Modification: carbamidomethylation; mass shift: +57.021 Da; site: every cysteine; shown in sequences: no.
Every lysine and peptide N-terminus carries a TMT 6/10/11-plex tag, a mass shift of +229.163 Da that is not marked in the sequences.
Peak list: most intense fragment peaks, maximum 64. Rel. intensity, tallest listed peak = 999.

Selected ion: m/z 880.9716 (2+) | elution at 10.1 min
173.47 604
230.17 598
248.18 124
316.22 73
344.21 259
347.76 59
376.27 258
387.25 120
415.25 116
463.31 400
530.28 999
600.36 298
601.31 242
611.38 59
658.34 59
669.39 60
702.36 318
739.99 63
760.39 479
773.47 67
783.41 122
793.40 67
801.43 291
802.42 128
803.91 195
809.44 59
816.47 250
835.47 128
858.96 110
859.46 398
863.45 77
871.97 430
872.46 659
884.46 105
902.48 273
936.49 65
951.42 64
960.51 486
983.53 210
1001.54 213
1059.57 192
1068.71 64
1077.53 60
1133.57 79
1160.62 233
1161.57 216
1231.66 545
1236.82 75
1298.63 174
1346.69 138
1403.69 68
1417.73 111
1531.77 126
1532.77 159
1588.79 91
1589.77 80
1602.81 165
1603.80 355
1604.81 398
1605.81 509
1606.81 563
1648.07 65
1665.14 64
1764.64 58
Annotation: y_1 376.27 | y_2 463.31 | y_3 600.36 | y_4 760.39 | y_5 859.46 | y_6 960.51 | y_7 1059.57 | y_8 1160.62 | y_9 1231.66 | y_10 1346.69 | y_11 1417.73 | b_1 344.21 | b_2 415.25 | b_3 530.28 | b_4 601.31 | b_5 702.36 | b_6 801.43 | b_7 902.48 | b_8 1001.54 | b_9 1161.57 | b_10 1298.63 | b_6-H2O 783.41 | b_7-H2O 884.46 | b_8-H2O 983.53 | a_1 316.22 | a_2 387.25 | parent-H2O++ 871.97 | parent-NH3++ 872.46 | whole tag 230.17
Matches: {"NADATVTVCHSK": 0.99}
Mods: only the fixed ones | Molecular formula: C68[13C]8H127N19[15N]2O24S | Precursor mass error: -0.3 ppm | Protein: C-1-tetrahydrofolate synthase, cytoplasmic (CTHT_0045900, G0S9H4) | Location: 318-329 | Taxon: Chaetomium thermophilum | Order not fixed by the main ion series: none

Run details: Material from Thermochaetoides thermophila was analysed. Experimental condition: strain: CGMCC 3.17990; material: mycelium; medium: CCM medium; time: 3 days growth; temperature: 30, 50 and 55 °C mixed in one TMT set; fraction: 18. The protease used was trypsin. Mass spectrometer Q Exactive Plus, fragmentation HCD.